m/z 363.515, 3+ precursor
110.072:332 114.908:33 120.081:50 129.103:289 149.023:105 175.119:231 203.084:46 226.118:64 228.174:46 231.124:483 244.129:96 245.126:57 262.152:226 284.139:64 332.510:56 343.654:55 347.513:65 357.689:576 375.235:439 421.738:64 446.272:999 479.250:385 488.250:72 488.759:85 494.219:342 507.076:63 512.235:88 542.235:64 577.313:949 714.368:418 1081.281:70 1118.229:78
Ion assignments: 446.272 -> y4, 577.313 -> y5, 357.689 -> y6²⁺, 375.235 -> y3, 714.368 -> y6, 479.250 -> y8²⁺, 494.219 -> b4-H2O, 110.072 -> H immonium, 175.119 -> y1, 262.152 -> y2, 244.129 -> int DK, 512.235 -> b4, 421.738 -> y7²⁺, 245.126 -> y2-NH3, 203.084 -> int MA
Rank 1: MDKHMAISR
Conf.: 99%
PTMs: none | Molecular formula: C44H77N15O13S2 | Source protein: Microtubule-associated tumor suppressor 1 (MTUS1, Q9ULD2) | Species: Homo sapiens | Neutral mass: 1087.523 Da | Order not shown by the fragments: none

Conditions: The sample was obtained from Homo sapiens. enzyme=trypsin. The technique used to fragment the peptides was HCD.